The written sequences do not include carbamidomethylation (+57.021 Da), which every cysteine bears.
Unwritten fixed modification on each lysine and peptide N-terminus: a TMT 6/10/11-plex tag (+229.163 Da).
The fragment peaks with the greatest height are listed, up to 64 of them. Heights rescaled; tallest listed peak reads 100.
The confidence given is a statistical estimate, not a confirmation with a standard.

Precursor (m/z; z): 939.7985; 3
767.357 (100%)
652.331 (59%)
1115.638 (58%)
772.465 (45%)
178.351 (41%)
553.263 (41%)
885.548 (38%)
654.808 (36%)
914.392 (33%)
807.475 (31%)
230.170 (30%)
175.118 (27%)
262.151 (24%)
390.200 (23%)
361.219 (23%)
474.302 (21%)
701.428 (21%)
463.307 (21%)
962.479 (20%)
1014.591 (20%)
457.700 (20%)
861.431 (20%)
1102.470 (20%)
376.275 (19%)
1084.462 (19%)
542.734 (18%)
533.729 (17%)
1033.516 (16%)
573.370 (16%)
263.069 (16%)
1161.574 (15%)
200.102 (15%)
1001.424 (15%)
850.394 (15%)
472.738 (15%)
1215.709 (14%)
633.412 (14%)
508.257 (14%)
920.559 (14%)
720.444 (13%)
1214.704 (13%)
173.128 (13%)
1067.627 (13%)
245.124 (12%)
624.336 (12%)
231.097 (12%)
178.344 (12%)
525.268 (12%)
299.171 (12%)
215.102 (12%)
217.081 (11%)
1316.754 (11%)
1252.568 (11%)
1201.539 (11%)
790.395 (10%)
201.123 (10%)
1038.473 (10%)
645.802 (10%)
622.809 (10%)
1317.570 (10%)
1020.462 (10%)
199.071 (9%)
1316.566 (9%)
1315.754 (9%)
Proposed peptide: CYVDM[Oxidation]STVDADTVTELAQVIVSR - 0.99
Mods: oxidation on M5
Formula: C116[13C]4H198N29[15N]O43S2
Monoisotopic mass: 2816.3775 Da
Explained intensity: 69%
Precursor neutral mass: 2816.374 Da
Order not fixed by the main ion series: A10-D11
Explained peaks: 175.118: y1+; 262.151: y2+; 361.219: y3+; 474.302: y4+; 573.370: y5+; 701.428: y6+; 772.465: y7+; 885.548: y8+; 1014.591: y9+; 1115.638: y10+; 1214.704: y11+; 1315.754: y12+; 390.200: b1+; 553.263: b2+; 652.331: b3+; 767.357: b4+; 914.392: b5+; 1001.424: b6+; 1102.470: b7+; 1201.539: b8+; 1316.566: b9+; 245.124: y2-NH3+; 850.394: b5-CH4SO+; 1038.473: b7-CH4SO+; 1084.462: b7-H2O+; 1252.568: b9-CH4SO+; 525.268: a2+; 624.336: a3+; 173.128: int(TV-CO); 199.071: int(DT-H2O); 200.102: int(AQ); 201.123: int(TV); 215.102: int(VD); 217.081: int(DT); 231.097: int(TE); 263.069: int(DM[Oxidation]); 299.171: int(AQV); 230.170: cleaved tag; 1215.709: y11+ M+1; 1316.754: y12+ M+1; 1317.570: b9+ M+1

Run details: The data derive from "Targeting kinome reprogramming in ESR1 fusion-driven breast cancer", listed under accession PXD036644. Species in the dataset: Homo sapiens and Mus musculus. The digestion used trypsin. Fragmentation by HCD; spectra measured on LTQ Orbitrap.